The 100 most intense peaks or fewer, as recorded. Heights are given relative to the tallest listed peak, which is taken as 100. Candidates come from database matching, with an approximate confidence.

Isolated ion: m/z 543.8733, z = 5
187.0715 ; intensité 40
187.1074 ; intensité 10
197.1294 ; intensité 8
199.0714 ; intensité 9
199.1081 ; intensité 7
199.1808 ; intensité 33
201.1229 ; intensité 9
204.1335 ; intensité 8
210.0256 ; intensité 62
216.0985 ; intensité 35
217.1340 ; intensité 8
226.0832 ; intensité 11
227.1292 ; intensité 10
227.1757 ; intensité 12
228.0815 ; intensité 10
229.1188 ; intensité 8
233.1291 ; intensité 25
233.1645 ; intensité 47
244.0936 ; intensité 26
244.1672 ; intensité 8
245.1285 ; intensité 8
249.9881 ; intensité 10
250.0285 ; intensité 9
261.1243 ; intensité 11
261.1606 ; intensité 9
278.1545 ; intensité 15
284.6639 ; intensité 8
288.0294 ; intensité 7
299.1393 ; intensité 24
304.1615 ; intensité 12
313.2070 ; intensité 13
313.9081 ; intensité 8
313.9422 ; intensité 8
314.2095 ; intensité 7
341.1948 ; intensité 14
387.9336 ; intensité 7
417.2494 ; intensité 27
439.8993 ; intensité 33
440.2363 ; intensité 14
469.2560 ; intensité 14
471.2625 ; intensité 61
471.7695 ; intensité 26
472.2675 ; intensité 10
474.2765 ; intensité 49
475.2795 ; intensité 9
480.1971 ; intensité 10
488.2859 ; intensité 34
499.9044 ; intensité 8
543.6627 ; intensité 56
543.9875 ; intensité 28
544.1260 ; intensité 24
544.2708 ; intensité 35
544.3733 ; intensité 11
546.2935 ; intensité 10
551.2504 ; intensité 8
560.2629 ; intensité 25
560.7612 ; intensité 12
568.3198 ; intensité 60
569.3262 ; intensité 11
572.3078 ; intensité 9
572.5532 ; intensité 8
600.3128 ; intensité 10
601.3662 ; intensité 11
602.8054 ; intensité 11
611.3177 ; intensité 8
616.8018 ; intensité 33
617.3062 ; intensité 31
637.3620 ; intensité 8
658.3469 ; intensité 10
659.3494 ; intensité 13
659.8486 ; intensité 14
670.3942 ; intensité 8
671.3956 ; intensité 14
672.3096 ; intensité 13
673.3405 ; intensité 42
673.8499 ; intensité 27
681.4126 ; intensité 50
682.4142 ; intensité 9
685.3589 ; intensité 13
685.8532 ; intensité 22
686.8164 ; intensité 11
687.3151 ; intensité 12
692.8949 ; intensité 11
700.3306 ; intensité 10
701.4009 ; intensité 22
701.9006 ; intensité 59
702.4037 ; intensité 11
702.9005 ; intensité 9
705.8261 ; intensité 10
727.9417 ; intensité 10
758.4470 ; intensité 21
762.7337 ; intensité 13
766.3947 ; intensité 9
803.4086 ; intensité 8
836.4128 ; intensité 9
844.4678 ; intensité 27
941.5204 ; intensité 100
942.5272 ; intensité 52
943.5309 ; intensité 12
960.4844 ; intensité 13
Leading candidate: DANEPESSRDFGKDIIPYIVQHGK, probable, 90%
Molecular formula: C119H183N33O40 | Calculated monoisotopic mass: 2714.3300 Da | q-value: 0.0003
Matched peaks:
- 204.1335: y2
- 341.1948: y3
- 469.2560: y4
- 568.3198: y5
- 284.6639: y5^2
- 681.4126: y6
- 844.4678: y7
- 941.5204: y8
- 471.2625: y8^2
- 762.7337: y20^3
- 187.0715: b2
- 187.1074: y2-NH3
- 569.3262: y5 iso1
- 682.4142: y6 iso1
- 942.5272: y8 iso1
- 943.5309: y8 iso2

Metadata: Proteins were subjected to digestion with trypsin. Data acquired on Q Exactive.